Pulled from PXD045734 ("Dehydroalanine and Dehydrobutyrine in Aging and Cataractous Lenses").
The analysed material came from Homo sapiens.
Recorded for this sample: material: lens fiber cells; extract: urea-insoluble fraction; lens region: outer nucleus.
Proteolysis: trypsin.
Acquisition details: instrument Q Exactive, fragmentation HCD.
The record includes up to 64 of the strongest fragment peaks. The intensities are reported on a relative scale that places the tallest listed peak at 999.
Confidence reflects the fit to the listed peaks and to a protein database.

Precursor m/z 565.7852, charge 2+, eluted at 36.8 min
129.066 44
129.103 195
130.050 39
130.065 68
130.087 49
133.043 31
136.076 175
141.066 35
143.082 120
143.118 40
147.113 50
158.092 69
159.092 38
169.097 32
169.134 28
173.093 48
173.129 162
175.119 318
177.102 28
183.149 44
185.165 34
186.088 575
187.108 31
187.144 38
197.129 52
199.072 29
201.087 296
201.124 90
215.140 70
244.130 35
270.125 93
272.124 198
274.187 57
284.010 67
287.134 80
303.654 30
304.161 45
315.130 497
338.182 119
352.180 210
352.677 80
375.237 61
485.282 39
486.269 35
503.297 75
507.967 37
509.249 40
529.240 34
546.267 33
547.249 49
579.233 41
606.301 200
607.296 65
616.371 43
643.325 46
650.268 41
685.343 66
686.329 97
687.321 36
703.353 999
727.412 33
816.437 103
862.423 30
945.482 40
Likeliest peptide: [Carbamyl]-AAELPPGNYR (very likely, 85%)
Modified residues: carbamylation on the N-terminus | Molecular formula: C49H75N15O16 | Calculated mass: 1129.5516 Da | Backbone bonds with an ion: 7 of 9 | Species: Homo sapiens | Neutral mass: 1129.556 Da | Order taken from the database: A1-A2, G7-N8
Assignments:
129.066 44 none
129.103 195 none
130.050 39 none
130.065 68 none
130.087 49 none
133.043 31 none
136.076 175 immonium Y
141.066 35 none
143.082 120 none
143.118 40 none
147.113 50 none
158.092 69 a2+
159.092 38 none
169.097 32 none
169.134 28 none
173.093 48 internal AE-CO
173.129 162 none
175.119 318 y1+
177.102 28 none
183.149 44 none
185.165 34 none
186.088 575 b2+
187.108 31 none
187.144 38 none
197.129 52 none
199.072 29 none
201.087 296 internal AE
201.124 90 none
215.140 70 none
244.130 35 none
270.125 93 none
272.124 198 none
274.187 57 none
284.010 67 none
287.134 80 a3+
303.654 30 y5++
304.161 45 none
315.130 497 b3+
338.182 119 y2+
352.180 210 y6++
352.677 80 none
375.237 61 none
485.282 39 none
486.269 35 none
503.297 75 none
507.967 37 none
509.249 40 y4+
529.240 34 internal PPGNY
546.267 33 none
547.249 49 none
579.233 41 none
606.301 200 y5+
607.296 65 none
616.371 43 none
643.325 46 none
650.268 41 none
685.343 66 none
686.329 97 y6-NH3+
687.321 36 none
703.353 999 y6+
727.412 33 none
816.437 103 y7+
862.423 30 none
945.482 40 y8+